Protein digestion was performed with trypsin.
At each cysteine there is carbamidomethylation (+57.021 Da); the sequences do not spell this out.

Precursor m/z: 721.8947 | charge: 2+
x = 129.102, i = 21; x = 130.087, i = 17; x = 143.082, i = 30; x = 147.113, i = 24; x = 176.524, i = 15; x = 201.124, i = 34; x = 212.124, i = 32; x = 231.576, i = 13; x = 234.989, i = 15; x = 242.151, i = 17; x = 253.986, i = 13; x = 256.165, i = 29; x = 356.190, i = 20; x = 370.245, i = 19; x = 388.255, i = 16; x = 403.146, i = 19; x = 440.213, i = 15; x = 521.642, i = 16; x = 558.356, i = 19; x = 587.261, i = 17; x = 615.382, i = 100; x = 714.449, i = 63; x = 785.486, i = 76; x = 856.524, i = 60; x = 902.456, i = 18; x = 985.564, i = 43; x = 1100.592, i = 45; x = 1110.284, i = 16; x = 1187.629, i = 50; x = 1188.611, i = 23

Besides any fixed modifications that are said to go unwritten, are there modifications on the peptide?
No.

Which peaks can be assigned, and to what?
m/z 147.11: y1+ +K
m/z 388.26: y3+ +QI
m/z 558.36: y5+ +GL
m/z 615.38: y6+ +G
m/z 714.45: y7+ +V
m/z 785.49: y8+ +A
m/z 856.52: y9+ +A
m/z 985.56: y10+ +E
m/z 1100.59: y11+ +D
m/z 1187.63: y12+ +S
m/z 143.08: b2+ +AA
m/z 256.17: b3+ +L
m/z 587.26: b6+ +SDE
m/z 129.10: y1-H2O+
m/z 130.09: y1-NH3+
m/z 370.25: y3-H2O+
m/z 440.21: b5-H2O+
m/z 201.12: LS internal
m/z 242.15: LQ internal
m/z 356.19: GGLQ internal
m/z 403.15: SDEA internal

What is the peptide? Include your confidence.
AALSDEAAVGGLQIK
Conf.: 99%